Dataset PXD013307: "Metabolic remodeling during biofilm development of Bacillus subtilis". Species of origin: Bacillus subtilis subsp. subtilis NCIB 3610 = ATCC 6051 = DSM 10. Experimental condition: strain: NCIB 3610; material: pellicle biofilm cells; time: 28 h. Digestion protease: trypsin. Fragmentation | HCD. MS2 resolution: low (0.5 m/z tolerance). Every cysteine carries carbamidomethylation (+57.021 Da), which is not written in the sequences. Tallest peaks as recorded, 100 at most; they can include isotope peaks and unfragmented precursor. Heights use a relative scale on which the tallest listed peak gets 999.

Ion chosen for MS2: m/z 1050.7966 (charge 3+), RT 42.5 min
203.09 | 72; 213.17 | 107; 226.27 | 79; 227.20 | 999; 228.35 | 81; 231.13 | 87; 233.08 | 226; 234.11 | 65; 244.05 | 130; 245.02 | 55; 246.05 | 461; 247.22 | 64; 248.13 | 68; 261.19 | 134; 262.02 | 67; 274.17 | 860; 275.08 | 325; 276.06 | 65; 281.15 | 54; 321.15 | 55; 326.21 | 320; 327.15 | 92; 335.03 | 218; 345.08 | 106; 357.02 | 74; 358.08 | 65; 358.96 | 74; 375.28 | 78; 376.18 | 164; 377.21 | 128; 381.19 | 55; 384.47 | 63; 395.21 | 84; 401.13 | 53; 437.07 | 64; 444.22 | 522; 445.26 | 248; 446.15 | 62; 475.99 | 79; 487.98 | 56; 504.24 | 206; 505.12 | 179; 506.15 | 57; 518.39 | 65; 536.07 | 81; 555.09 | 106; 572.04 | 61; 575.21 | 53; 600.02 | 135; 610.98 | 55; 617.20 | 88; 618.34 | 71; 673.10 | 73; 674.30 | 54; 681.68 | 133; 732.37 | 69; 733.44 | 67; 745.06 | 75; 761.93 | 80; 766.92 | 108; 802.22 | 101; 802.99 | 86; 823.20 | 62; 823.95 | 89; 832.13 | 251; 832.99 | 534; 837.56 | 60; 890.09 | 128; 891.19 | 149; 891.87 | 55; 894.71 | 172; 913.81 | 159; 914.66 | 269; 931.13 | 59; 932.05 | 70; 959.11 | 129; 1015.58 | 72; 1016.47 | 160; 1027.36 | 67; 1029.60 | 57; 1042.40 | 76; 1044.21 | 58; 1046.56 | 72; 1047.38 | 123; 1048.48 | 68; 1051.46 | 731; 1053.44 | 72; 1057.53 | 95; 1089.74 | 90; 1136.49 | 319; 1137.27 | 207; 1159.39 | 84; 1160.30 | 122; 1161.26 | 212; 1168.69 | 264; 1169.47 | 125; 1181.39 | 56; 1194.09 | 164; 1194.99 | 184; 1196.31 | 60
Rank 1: ILVMNEDGTM[Oxidation]NENALQYQGMDRFECR
Match confidence: 0.70
Other possibilities: ILVM[Oxidation]NEDGTMNENALQYQGMDRFECR, 0.25
Precursor neutral mass: 3149.368 Da
Fragment ions under the best match:
- 227.20: b2
- 326.21: b3
- 335.03: y2
- 600.02: y9^2+
- 837.56: y13^2+
- 894.71: y14^2+
- 959.11: y15^2+
- 1053.44: y8-NH3
- 1089.74: y17^2+
- 1168.69: y19^2+